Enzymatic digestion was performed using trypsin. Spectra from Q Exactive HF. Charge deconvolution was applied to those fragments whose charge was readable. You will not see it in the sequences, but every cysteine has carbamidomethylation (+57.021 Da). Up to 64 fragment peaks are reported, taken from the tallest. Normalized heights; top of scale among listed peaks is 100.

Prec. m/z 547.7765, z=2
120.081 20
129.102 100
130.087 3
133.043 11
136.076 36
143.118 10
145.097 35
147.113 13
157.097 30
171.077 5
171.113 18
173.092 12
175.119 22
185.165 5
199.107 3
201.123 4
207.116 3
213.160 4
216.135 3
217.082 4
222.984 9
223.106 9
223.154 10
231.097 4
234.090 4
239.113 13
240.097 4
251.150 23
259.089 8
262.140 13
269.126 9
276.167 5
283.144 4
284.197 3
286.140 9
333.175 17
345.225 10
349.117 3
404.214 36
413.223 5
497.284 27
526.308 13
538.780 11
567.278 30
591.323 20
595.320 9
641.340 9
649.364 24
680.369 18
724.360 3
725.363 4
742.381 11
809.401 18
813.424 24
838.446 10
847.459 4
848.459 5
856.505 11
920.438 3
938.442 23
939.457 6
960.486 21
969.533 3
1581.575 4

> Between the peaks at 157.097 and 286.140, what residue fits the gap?
With a residue mass of 129.043, glutamate (E) matches the gap of 129.043.

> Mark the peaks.
147.11 y1 +K; 262.14 y2 +D; 333.18 y3 +A; 404.21 y4 +A; 567.28 y5 +Y; 809.40 y7 +EL; 938.44 y8 +E; 157.10 b2 +GV; 286.14 b3 +E; 130.09 y1-NH3; 920.44 y8-H2O; 129.10 a2; 136.08 imm. Y

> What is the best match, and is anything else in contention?
GVEELYAADK
How sure: 90%